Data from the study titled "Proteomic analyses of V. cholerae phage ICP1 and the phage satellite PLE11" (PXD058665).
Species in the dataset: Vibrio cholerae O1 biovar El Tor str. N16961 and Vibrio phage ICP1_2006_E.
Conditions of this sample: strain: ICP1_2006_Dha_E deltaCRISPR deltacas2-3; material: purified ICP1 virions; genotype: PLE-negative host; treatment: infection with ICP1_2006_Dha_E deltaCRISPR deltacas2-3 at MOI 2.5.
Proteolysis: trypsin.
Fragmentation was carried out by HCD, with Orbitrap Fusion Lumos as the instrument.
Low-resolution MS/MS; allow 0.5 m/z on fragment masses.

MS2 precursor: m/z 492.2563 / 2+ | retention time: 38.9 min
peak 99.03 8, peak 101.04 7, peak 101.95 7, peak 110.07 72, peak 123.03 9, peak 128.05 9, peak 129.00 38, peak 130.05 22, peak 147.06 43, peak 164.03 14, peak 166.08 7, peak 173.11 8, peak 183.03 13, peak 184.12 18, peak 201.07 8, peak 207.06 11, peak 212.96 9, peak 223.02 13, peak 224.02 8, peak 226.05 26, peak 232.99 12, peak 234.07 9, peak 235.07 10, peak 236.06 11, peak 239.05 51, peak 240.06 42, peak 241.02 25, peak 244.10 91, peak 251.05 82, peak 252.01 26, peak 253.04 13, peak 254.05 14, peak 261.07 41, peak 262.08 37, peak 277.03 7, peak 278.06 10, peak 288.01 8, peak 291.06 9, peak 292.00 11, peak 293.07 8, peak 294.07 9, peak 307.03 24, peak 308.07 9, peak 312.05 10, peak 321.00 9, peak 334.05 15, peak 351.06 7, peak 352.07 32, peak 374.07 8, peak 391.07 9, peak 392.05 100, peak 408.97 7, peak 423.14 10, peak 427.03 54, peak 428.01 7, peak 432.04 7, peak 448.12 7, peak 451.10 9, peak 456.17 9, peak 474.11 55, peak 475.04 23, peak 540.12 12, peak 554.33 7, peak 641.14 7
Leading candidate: VTLHCADPK (high)
Formula: C42H70N12O13S; Calculated mass: 982.4906 Da; Intensity explained: 30%; Bond coverage: 5 of 8; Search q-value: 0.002; Protein: Uncharacterized protein ORF123 (ORF123, F1D1E6); Protein positions: 9-17; Neutral mass: 982.498 Da; Residues whose order the peaks leave open: V1-T2, L3-H4, A6-D7
Fragment assignments: 110.07 [immonium H]; 129.00 [y1-H2O]; 147.06 [y1]; 173.11 [a2]; 183.03 [b2-H2O]; 201.07 [b2]; 244.10 [y2]; 392.05 [y7++]; 451.10 [b4]; 554.33 [b5]